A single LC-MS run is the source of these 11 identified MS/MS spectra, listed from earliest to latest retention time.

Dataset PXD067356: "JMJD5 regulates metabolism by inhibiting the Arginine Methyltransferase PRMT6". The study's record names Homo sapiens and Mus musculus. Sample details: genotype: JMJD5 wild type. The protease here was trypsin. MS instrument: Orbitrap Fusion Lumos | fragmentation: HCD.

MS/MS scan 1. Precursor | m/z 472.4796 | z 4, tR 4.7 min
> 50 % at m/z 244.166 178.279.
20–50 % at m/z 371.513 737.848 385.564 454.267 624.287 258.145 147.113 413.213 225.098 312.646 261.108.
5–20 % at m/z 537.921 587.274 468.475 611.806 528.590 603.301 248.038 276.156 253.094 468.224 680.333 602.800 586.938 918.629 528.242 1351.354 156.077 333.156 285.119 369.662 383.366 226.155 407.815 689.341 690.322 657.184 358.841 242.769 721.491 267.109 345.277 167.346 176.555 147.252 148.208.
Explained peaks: 147.113 is y1; 276.156 is y2; 413.213 is y3; 528.242 is y4; 333.156 is y5 2+; 225.098 is b2; 624.287 is b5; 312.646 is b5 2+; 611.806 is b11 2+; 680.333 is b12 2+; 737.848 is b13 2+; 537.921 is b14 3+; 258.145 is y2-H2O; 602.800 is b11-H2O 2+; 468.224 is prec-NH3 4+; 468.475 is prec-NH3 4+ M+1; 603.301 is b11-H2O 2+ M+1
Rank 1: SHRQDAARQATHDHEK
Confidence: highly likely, 90%
Other possibilities: none
Modified residues: none
Cleavages seen: 7 of 15
Order not shown by the fragments: S1-H2, R3-D5, A6-T11

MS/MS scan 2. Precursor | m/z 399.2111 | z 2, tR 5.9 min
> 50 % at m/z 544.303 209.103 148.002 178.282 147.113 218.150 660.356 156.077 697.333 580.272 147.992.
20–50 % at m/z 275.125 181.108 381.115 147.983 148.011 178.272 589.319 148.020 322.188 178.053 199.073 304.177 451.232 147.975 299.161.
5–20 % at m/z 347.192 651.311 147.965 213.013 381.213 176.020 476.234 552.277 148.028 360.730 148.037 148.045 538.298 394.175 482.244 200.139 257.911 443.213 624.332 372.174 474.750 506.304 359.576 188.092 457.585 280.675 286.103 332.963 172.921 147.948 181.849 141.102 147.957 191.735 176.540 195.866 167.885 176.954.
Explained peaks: 147.113 is y1; 218.150 is y2; 347.192 is y3; 476.234 is y4; 589.319 is y5; 660.356 is y6; 209.103 is b2; 322.188 is b3; 451.232 is b4; 580.272 is b5; 651.311 is b6; 200.139 is y2-H2O; 304.177 is b3-H2O; 181.108 is a2; 552.277 is a5; 372.174 is internal-IEE; 443.213 is internal-AIEE
Rank 1: HAIEEAK
Confidence: almost certain, 99%
Other possibilities: none
Modified residues: none
Cleavages seen: 6 of 6
Order not shown by the fragments: none

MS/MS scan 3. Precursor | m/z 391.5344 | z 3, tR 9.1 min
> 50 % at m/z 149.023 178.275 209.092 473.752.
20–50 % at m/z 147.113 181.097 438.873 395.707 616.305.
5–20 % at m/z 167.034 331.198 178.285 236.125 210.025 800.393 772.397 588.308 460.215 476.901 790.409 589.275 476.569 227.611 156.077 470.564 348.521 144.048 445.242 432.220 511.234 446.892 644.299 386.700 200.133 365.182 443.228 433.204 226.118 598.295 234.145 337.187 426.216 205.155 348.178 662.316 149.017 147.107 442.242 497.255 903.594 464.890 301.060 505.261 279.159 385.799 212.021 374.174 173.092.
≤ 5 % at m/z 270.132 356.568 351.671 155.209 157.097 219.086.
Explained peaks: 147.113 is y1; 234.145 is y2; 331.198 is y3; 505.261 is y5; 790.409 is y7; 395.707 is y7 2+; 445.242 is y8 2+; 473.752 is y9 2+; 348.521 is y10 3+; 157.097 is y3-H2O 2+; 772.397 is y7-H2O; 386.700 is y7-H2O 2+; 209.092 is b2-H2O; 365.182 is b4-H2O; 442.242 is internal-GVER; 460.215 is internal-ERSS
Rank 1: EPGVERSSPSK
Confidence: almost certain, 99%
Other possibilities: none
Modified residues: none
Cleavages seen: 8 of 10
Taxon: Homo sapiens
Order not shown by the fragments: E5-R6

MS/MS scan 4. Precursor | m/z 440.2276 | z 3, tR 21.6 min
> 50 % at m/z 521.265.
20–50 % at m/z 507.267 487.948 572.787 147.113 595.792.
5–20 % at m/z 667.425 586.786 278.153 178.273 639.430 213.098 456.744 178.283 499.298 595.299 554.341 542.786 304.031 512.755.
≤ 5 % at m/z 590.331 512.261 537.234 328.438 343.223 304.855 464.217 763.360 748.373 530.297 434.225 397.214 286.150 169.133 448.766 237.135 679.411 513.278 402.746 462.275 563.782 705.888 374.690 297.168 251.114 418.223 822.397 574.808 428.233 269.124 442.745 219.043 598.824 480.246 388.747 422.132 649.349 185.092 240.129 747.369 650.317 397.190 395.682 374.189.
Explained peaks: 147.113 is y1; 278.153 is y2; 464.217 is y4; 397.214 is y9 3+; 286.150 is b2; 513.278 is b4; 428.233 is b6 2+; 456.744 is b7 2+; 521.265 is b8 2+; 586.786 is b9 2+; 269.124 is b2-NH3; 512.261 is b8-H2O 2+; 512.755 is b8-NH3 2+; 434.225 is prec-H2O 3+
Rank 1: ERVQWRGEMK
Confidence: almost certain, 99%
Other possibilities: none
Modified residues: none
Cleavages seen: 7 of 9
Order not shown by the fragments: V3-Q4, W5-R6

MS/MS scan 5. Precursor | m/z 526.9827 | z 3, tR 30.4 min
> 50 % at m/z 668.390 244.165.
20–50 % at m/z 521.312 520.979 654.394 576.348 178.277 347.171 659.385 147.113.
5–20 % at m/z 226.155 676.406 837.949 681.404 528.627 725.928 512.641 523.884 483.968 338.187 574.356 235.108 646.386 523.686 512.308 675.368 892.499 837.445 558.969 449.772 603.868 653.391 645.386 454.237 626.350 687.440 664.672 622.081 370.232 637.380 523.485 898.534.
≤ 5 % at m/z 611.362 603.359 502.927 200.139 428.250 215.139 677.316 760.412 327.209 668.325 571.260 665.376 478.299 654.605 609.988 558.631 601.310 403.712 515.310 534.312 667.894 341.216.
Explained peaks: 147.113 is y1; 574.356 is y5; 687.440 is y6; 898.534 is y8; 449.772 is y8 2+; 676.406 is y12 2+; 681.404 is b7; 892.499 is b9; 667.894 is y12-NH3 2+; 200.139 is a3; 520.979 is prec-H2O 3+; 521.312 is prec-NH3 3+; 428.250 is internal-AEVK; 665.376 is internal-PRSIPN
Rank 1: GAVPRSIPNLAEVKK
Confidence: highly likely, 90%
Other possibilities: none
Modified residues: none
Cleavages seen: 5 of 14
Taxon: Homo sapiens
Order not shown by the fragments: G1-V3, P4-I7, P8-N9, A11-K14

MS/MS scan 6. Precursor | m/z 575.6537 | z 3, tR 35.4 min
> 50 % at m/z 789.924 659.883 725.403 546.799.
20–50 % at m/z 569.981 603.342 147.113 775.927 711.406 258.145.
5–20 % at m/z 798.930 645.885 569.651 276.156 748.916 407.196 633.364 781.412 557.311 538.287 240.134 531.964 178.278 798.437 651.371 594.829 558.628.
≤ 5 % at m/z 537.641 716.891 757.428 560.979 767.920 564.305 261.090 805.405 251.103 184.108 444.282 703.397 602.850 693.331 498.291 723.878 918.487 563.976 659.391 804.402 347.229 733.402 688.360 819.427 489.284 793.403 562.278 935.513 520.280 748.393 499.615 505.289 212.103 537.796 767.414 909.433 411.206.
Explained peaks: 147.113 is y1; 276.156 is y2; 407.196 is y3; 520.280 is y4; 633.364 is y5; 748.393 is y6; 819.427 is y7; 757.428 is y13 2+; 505.289 is y13 3+; 537.641 is y14 3+; 212.103 is b2; 489.284 is b9 2+; 546.799 is b10 2+; 603.342 is b11 2+; 659.883 is b12 2+; 725.403 is b13 2+; 789.924 is b14 2+; 258.145 is y2-H2O; 748.916 is y13-NH3 2+; 537.796 is b10-H2O 2+; 538.287 is b10-NH3 2+; 594.829 is b11-NH3 2+; 651.371 is b12-NH3 2+; 716.891 is b13-NH3 2+; 781.412 is b14-NH3 2+; 184.108 is a2; 569.651 is prec-H2O 3+; 569.981 is prec-NH3 3+; 261.090 is internal-ME
Rank 1: NPPARRTLADIIMEK
Confidence: almost certain, 99%
Other possibilities: none
Modified residues: none
Cleavages seen: 9 of 14
Taxon: Homo sapiens
Order not shown by the fragments: P3-L8

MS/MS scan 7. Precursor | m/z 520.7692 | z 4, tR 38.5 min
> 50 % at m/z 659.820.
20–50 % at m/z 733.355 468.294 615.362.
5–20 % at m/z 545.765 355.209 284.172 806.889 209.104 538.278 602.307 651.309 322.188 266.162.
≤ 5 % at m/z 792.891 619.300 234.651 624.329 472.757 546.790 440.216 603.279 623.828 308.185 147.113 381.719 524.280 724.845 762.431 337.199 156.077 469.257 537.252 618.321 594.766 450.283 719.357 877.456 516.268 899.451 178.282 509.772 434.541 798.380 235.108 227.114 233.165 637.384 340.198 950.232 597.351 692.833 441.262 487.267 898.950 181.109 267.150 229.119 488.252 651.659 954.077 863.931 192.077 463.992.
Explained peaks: 147.113 is y1; 284.172 is y2; 355.209 is y3; 468.294 is y4; 234.651 is y4 2+; 615.362 is y5; 308.185 is y5 2+; 762.431 is y6; 381.719 is y6 2+; 877.456 is y7; 229.119 is b2; 472.757 is b7 2+; 538.278 is b8 2+; 602.307 is b9 2+; 659.820 is b10 2+; 440.216 is b10 3+; 733.355 is b11 2+; 806.889 is b12 2+; 898.950 is b14 2+; 266.162 is y2-H2O; 337.199 is y3-H2O; 450.283 is y4-H2O; 651.309 is b10-NH3 2+; 724.845 is b11-NH3 2+; 798.380 is b12-NH3 2+; 516.268 is prec-H2O 4+; 181.109 is internal-AH-CO; 209.104 is internal-AH; 322.188 is internal-LAH; 469.257 is internal-FLAH; 899.451 is b14 2+ M+1
Rank 1: LDFRRQQMQDFFLAHK
Confidence: almost certain, 99%
Other possibilities: none
Modified residues: none
Cleavages seen: 10 of 15
Order not shown by the fragments: L1-D2, F3-Q7

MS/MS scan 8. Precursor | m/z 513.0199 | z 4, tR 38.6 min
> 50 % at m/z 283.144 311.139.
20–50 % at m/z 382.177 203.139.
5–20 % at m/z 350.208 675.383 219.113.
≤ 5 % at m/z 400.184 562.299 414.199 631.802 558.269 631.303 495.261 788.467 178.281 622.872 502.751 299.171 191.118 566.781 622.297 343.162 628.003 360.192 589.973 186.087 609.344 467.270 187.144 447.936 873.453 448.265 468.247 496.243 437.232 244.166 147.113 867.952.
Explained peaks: 147.113 is y1; 873.453 is y7; 437.232 is y7 2+; 502.751 is y8 2+; 566.781 is y9 2+; 631.303 is y10 2+; 562.299 is b4; 675.383 is b5; 788.467 is b6; 558.269 is y9-NH3 2+; 622.297 is y10-H2O 2+; 631.802 is y10 2+ M+1
Rank 1: YRLELLEQMAEQQRNK
Confidence: highly likely, 90%
Other possibilities: none
Modified residues: none
Cleavages seen: 7 of 15
Taxon: Homo sapiens
Order not shown by the fragments: Y1-E4, A10-N15

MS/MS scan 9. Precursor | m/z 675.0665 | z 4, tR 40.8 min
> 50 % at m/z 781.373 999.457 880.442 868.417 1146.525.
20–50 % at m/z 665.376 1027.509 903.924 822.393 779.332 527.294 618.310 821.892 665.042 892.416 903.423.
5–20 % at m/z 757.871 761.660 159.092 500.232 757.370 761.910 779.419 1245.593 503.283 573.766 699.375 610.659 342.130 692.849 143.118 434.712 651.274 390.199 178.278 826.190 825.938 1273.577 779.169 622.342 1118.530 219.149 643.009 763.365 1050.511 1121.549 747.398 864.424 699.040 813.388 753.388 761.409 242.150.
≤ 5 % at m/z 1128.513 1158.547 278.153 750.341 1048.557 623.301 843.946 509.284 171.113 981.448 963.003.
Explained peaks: 278.153 is y2; 692.849 is y11 2+; 757.370 is y12 2+; 821.892 is y13 2+; 903.423 is y14 2+; 651.274 is b5; 779.332 is b6; 892.416 is b7; 1146.525 is b18 2+; 864.424 is a7; 757.871 is y12 2+ M+1; 822.393 is y13 2+ M+1; 903.924 is y14 2+ M+1
Rank 1: SREYDQLYEEYTRTSQELQMK
Confidence: highly likely, 90%
Other possibilities: none
Modified residues: none
Cleavages seen: 8 of 20
Order not shown by the fragments: S1-D5, Y11-L18, M20-K21

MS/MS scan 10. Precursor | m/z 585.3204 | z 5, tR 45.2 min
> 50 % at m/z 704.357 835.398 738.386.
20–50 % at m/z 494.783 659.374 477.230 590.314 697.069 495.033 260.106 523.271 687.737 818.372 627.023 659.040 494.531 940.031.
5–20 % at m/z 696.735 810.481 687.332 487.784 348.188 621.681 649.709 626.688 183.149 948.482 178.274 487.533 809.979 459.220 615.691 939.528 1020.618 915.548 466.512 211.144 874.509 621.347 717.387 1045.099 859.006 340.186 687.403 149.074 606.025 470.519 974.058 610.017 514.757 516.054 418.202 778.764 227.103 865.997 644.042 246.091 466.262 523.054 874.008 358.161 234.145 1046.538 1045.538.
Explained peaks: 234.145 is y2; 348.188 is y3; 477.230 is y4; 590.314 is y5; 704.357 is y6; 835.398 is y7; 418.202 is y7 2+; 948.482 is y8; 1045.538 is y9; 523.271 is y9 2+; 260.106 is b2; 939.528 is b16 2+; 626.688 is b16 3+; 659.040 is b17 3+; 696.735 is b18 3+; 459.220 is y4-H2O; 687.332 is y6-NH3; 818.372 is y7-NH3; 514.757 is y9-NH3 2+; 183.149 is internal-PI-CO; 211.144 is internal-PI; 227.103 is internal-PE; 246.091 is internal-MN; 340.186 is internal-PEL; 358.161 is internal-DEL; 627.023 is b16 3+ M+1; 659.374 is b17 3+ M+1; 697.069 is b18 3+ M+1; 940.031 is b16 2+ M+1; 1046.538 is y9 M+1
Rank 1: MQDELLKPISRKVPELPLMNLENSK
Confidence: highly likely, 90%
Other possibilities: none
Modified residues: none
Cleavages seen: 9 of 24
Taxon: Homo sapiens
Order not shown by the fragments: M1-Q2, D3-L16, S24-K25

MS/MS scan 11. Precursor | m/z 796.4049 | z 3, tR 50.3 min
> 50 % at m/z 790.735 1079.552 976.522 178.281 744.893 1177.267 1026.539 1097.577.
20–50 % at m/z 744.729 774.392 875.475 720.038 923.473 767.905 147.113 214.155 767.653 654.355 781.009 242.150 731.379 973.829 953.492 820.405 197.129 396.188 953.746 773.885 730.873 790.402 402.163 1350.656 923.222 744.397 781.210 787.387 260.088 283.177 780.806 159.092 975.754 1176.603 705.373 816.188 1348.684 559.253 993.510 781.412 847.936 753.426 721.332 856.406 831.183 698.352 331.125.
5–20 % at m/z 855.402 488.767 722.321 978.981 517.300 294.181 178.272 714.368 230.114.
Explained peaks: 147.113 is y1; 705.373 is y5; 875.475 is y7; 976.522 is y8; 488.767 is y8 2+; 1348.684 is y12; 1079.552 is y19 2+; 720.038 is y19 3+; 230.114 is b2; 790.402 is prec-H2O 3+; 790.735 is prec-NH3 3+
Rank 1: QTPDFHTVIGDTVTGLLERC[Carbamidomethyl]K
Confidence: highly likely, 90%
Other possibilities: none
Modified residues: carbamidomethylation on C20
Cleavages seen: 6 of 20
Taxon: Homo sapiens
Order not shown by the fragments: Q1-T2, P3-I9, G10-V13, G15-L16, L17-C20